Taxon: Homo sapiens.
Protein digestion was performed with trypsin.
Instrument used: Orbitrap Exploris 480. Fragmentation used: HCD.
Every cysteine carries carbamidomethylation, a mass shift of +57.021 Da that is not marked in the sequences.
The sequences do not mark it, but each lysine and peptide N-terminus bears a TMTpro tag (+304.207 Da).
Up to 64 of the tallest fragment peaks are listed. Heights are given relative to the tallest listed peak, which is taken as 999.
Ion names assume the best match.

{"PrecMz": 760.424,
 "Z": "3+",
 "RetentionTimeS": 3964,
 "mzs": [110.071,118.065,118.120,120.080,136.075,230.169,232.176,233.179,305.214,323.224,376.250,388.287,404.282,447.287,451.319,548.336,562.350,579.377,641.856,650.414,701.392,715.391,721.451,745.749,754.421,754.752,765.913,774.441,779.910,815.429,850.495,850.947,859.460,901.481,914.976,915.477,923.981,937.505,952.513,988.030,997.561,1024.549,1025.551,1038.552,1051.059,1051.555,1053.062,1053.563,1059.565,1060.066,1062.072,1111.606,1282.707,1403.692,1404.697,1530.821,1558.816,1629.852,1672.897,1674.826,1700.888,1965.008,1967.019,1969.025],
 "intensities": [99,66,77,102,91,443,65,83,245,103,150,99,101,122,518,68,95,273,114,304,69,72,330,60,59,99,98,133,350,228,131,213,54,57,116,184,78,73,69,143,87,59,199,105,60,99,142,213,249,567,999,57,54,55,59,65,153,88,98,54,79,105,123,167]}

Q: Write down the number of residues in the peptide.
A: Residue count: 15.

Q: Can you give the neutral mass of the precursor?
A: In daltons, 2278.250, from (m/z − 1.00728) × 3.

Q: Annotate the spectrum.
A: imm(F) = 120.080, imm(Y) = 136.075, whole tag = 305.214, b1 = 376.250, b2 = 447.287, y1 = 451.319, b3 = 548.336, y2-NH3 = 562.350, y2 = 579.377, b9++ = 641.856, y3 = 650.414, b10++ = 715.391, y4 = 721.451, precursor-H2O+++ = 754.421, precursor-NH3+++ = 754.752, b5-NH3 = 774.441, b11++ = 779.910, b12++ = 815.429, y5 = 850.495, b13++ = 850.947, b14++ = 914.976, b14++ isotope = 915.477, b6-NH3 = 937.505, y14++ = 952.513, y6 = 997.561, b7-NH3 = 1038.552, y7 = 1111.606, b9 = 1282.707, a11 = 1530.821, b11 = 1558.816, b12 = 1629.852, a13 = 1672.897, b13 = 1700.888

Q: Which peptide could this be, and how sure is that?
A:
1. AATSRYTLNFEAAQK: 0.99

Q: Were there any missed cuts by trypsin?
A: 1 altogether: after R5.

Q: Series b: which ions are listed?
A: b1, b2, b3, b9, b10, b11, b12, b13 and b14.

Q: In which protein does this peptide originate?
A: Versican core protein (VCAN, P13611), residues 156 to 170.

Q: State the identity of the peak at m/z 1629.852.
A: m/z 1629.852: b12, the first 12 residues (AATSRYTLNFEA), charge 1+.